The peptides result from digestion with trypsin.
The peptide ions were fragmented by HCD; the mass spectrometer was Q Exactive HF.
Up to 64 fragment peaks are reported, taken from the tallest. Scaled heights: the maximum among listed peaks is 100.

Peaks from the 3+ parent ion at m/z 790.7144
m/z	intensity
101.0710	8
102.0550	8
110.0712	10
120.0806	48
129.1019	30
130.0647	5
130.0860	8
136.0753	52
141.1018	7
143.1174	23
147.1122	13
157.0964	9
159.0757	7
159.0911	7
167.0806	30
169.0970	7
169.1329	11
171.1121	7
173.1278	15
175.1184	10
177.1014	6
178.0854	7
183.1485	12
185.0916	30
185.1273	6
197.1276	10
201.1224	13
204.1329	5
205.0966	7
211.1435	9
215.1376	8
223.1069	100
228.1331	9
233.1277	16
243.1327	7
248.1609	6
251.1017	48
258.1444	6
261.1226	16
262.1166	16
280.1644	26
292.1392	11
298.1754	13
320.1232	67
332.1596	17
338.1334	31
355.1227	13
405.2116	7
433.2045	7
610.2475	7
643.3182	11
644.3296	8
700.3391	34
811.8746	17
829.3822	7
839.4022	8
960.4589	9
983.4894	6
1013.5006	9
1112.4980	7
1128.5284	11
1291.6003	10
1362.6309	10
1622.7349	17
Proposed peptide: SYSLPSLPYAYDALEPH(cam)FDK (65%)
Annotation: 147.1122 [y(1)] | 700.3391 [y(5)] | 829.3822 [y(6)] | 1013.5006 [y(8)] | 1128.5284 [y(9)] | 1291.6003 [y(10)] | 1362.6309 [y(11)] | 1622.7349 [y(13)] | 811.8746 [y(13)++] | 960.4589 [y(16)++] | 251.1017 [b(2)] | 338.1334 [b(3)] | 129.1019 [y(1)-H2O] | 130.0860 [y(1)-NH3] | 320.1232 [b(3)-H2O] | 433.2045 [b(4)-H2O] | 223.1069 [a(2)] | 157.0964 [internal-PS-CO] | 167.0806 [internal-PS-H2O] | 173.1278 [internal-SL-CO] | 183.1485 [internal-LP-CO] | 185.0916 [internal-PS] | 185.1273 [internal-AL] | 201.1224 [internal-SL] | 211.1435 [internal-LP] | 215.1376 [internal-LE-CO] | 233.1277 [internal-PY-CO] | 243.1327 [internal-LE] | 261.1226 [internal-PY] | 280.1644 [internal-SLP-H2O] | 292.1392 [internal-PH(cam)] | 298.1754 [internal-SLP] | 332.1596 [internal-PYA] | 610.2475 [internal-PYAYD] | 102.0550 [immonium E] | 110.0712 [immonium H] | 120.0806 [immonium F] | 136.0753 [immonium Y]